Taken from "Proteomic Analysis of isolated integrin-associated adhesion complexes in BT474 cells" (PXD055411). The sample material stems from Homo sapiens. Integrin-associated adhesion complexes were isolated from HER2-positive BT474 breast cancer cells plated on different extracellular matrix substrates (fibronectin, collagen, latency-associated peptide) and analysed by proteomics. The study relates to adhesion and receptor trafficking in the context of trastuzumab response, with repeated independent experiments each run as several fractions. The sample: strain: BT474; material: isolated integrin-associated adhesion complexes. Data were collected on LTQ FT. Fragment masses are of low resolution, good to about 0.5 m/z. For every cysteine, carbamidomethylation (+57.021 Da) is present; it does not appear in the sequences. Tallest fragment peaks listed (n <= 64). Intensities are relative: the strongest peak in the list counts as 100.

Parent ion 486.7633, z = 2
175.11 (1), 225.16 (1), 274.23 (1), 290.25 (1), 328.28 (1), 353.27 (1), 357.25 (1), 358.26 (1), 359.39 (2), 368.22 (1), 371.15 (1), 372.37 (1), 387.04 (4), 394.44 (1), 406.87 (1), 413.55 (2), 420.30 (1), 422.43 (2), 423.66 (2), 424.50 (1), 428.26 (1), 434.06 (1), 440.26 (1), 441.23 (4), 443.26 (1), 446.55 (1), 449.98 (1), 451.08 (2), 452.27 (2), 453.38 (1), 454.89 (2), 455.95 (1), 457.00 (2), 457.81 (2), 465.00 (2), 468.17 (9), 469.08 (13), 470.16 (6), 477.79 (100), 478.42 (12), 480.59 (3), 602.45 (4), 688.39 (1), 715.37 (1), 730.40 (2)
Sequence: EP(+15.99)KP(+15.99)RSAR (95%)
Modifications: oxidation on P2 and oxidation on P4 | Theoretical neutral mass: 971.5148 Da | Bond coverage: 1 of 7 | From protein: Fatty acid synthase (FASN, P49327) | Observed mass: 971.512 Da
Peak assignments:
477.79	p-H2O^2
602.45	y5